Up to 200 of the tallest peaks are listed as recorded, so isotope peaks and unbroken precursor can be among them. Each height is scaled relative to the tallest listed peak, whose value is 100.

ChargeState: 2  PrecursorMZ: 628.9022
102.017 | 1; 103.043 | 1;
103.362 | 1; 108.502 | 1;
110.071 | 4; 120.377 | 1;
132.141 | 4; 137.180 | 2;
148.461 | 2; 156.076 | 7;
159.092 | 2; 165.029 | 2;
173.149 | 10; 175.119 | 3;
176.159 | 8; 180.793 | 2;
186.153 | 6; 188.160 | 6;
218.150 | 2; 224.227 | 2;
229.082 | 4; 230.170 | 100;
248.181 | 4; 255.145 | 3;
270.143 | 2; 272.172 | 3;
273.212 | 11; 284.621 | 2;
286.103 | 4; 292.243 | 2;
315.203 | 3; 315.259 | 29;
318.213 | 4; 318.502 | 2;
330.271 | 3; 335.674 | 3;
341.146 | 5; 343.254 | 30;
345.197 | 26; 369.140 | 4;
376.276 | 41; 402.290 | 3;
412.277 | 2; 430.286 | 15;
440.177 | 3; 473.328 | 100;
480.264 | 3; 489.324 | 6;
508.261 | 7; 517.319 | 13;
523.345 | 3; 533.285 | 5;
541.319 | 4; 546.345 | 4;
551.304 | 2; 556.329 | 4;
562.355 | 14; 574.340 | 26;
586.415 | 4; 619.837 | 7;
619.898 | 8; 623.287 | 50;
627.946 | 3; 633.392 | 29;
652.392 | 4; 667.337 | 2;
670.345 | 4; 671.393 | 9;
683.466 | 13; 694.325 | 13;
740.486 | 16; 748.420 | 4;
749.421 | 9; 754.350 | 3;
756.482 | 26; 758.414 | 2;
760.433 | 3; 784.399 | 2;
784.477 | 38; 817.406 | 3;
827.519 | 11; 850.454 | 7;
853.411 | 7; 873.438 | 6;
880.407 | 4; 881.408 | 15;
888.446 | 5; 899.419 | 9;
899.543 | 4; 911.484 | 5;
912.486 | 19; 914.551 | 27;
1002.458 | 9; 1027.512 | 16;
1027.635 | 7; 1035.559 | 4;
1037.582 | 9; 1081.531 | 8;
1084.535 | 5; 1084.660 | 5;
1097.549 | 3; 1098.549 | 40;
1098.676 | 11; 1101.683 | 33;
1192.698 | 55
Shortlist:
1. [TMT6plex]-LSSGPLPK[TMT6plex] (almost certain, 99%)
Modifications: a TMT 6/10/11-plex tag on the N-terminus and a TMT 6/10/11-plex tag on K8 | Elemental formula: C52[13C]8H103N11[15N]2O15 | Theoretical neutral mass: 1255.7906 Da | Bond coverage: 7 of 7 | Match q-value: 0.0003 | Measured neutral mass: 1255.790 Da | Order taken from the database: none
Explained peaks:
230.170 → tag ion
315.259 → a1
343.254 → b1
376.276 → y1
402.290 → a2
412.277 → b2-18
430.286 → b2
473.328 → y2
489.324 → a3
517.319 → b3
546.345 → a4
556.329 → b4-18
574.340 → b4
586.415 → y3
619.898 → precursor-18^2
671.393 → b5
683.466 → y4
740.486 → y5
756.482 → a6
784.477 → b6
827.519 → y6
914.551 → y7

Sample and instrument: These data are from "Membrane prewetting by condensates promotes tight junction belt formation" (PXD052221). Species sampled: Canis lupus familiaris. Proteins were proteolysed with trypsin. Instrument for these spectra: Orbitrap Fusion Lumos.